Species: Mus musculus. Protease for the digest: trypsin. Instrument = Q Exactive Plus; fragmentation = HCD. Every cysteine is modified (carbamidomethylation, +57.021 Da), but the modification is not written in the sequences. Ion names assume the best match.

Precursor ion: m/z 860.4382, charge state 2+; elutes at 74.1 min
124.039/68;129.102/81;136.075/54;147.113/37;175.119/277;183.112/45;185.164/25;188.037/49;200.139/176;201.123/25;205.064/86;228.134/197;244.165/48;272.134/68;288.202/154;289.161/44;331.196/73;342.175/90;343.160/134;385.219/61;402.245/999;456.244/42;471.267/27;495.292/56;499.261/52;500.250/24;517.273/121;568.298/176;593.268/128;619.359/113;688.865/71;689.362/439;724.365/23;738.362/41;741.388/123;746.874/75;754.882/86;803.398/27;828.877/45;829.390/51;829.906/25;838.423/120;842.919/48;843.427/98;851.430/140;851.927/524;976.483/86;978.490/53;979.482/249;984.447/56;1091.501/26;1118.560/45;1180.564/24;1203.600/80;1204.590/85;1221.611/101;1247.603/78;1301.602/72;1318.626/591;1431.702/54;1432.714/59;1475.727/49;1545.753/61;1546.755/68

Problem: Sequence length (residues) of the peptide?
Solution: 14 residues long.

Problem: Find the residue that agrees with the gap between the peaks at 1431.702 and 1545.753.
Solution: The residue matching the gap of 114.051 is asparagine (N), residue mass 114.043.

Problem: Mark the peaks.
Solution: immonium Y = 136.075, y1+ = 175.119, a2+ = 200.139, b2+ = 228.134, y2-NH3+ = 272.134, y2+ = 289.161, b3+ = 343.160, y3-NH3+ = 385.219, y3+ = 402.245, b4+ = 456.244, y4-H2O+ = 499.261, y4-NH3+ = 500.250, y4+ = 517.273, y9++ = 568.298, y11++ = 689.362, b6-NH3+ = 724.365, y12-NH3++ = 738.362, b6+ = 741.388, y12++ = 746.874, parent-H2O++ = 851.430, parent-NH3++ = 851.927, y8+ = 979.482, y9-NH3+ = 1118.560, b10+ = 1203.600, y10-NH3+ = 1247.603, b11-NH3+ = 1301.602, b11+ = 1318.626, b12+ = 1431.702, b12+ 13C = 1432.714, b13+ = 1545.753, b13+ 13C = 1546.755

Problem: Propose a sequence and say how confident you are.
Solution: NLDIERPTYTN[+0.9840]LNR (near certain, 99%)

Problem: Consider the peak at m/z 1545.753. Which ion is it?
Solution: Peak m/z 1545.753 -> b13+: the first 13 residues (NLDIERPTYTNLN), charge 1+.

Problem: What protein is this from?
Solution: Tubulin alpha-1A chain (Tuba1a, P68369), residues 216 to 229; the same sequence is also encoded elsewhere (other genes: 7).

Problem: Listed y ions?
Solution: y1, y2, y3, y4, y8, y9, y11 and y12.

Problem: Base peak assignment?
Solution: The peak at m/z 402.245 is assigned to y3+, which represents the last 3 residues (LNR), charge 1+.